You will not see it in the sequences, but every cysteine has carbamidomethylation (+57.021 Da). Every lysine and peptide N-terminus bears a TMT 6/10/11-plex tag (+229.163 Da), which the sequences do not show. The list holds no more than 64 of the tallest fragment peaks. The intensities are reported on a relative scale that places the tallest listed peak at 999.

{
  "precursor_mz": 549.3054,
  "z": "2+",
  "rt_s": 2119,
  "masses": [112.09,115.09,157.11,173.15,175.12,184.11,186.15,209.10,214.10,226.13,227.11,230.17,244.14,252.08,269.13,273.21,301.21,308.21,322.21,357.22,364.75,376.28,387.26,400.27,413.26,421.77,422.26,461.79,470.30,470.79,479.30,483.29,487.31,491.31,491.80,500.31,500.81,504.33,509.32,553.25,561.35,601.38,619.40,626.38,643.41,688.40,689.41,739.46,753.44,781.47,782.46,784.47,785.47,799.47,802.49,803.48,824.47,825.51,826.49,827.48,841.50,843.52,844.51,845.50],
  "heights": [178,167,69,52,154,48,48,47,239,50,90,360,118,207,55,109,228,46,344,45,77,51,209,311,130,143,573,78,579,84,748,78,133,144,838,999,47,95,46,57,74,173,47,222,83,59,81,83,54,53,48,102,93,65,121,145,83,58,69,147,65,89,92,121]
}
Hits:
1. AVSRLS(ph)R (firm)
Chemical formula: C40[13C]4H82N14[15N]O15P; Calculated monoisotopic mass: 1096.5957 Da; Matched intensity: 35%; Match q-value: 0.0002
Peak labels:
500.31,precursor-H3PO4++
230.17,cleaved tag
322.21,b4++
400.27,b2
301.21,b1
626.38,b4-NH3
112.09,imm R-NH3
175.12,y1
487.31,b3
413.26,b6-H3PO4++
244.14,y2-H3PO4
273.21,a1
739.46,b5-NH3
643.41,b4
157.11,y1-H2O
825.51,b6-H3PO4
357.22,y3-H3PO4

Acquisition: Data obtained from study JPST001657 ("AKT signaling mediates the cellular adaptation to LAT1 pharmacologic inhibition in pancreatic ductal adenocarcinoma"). Sample organism: Homo sapiens. The protein sample was treated with trypsin for digestion. Instrument used: Q Exactive.